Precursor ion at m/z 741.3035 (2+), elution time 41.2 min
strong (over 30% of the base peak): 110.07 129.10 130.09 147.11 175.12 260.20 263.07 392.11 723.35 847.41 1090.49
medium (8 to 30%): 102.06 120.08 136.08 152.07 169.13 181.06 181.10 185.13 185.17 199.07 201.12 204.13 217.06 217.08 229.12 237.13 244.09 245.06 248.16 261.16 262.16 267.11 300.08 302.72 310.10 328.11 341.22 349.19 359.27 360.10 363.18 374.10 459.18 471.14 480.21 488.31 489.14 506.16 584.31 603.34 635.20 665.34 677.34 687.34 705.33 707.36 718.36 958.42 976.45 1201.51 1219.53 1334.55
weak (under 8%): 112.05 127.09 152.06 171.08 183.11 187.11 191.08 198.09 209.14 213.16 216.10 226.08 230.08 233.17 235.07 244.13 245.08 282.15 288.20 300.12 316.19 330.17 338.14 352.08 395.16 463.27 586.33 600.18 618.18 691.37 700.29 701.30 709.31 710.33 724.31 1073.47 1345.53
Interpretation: M(+15.99)DENEEDDEVIK
Probability correct: 99%
Modifications: oxidation on M1
Elemental formula: C58H92N14O29S
Monoisotopic mass: 1480.5875 Da
Precursor mass error: +3.3 ppm
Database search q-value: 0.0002
From protein: Small integral membrane protein 15 (CELE_M110.10, D7SFL9)
Residues: 72-83
Protein's organism: Caenorhabditis elegans
Residues the ladder does not order: none
Peak labels: 147.11 y1 | 263.07 b2 | 129.10 y1-H2O | 260.20 y2 | 130.09 y1-NH3 | 392.11 b3 | 847.41 y7 | 1090.49 y9 | 199.07 b2-CH4SO | 718.36 y6 | 328.11 b3-CH4SO | 102.06 imm(E) | 976.45 y8 | 359.27 y3 | 603.34 y5 | 488.31 y4 | 1219.53 y10 | 1334.55 y11 | 360.10 internal EDD | 480.21 y8-NH3(2+) | 489.14 internal EEDD | 459.18 internal DDEV | 635.20 b5 | 506.16 b4 | 245.06 b2-H2O | 374.10 b3-H2O | 235.07 a2 | 1073.47 y9-NH3

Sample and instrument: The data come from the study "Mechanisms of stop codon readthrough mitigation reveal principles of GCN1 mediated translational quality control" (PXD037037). Species in the dataset: Caenorhabditis elegans and Homo sapiens. Digestion protease: trypsin. The spectra come from Q Exactive HF, and fragmentation was by HCD.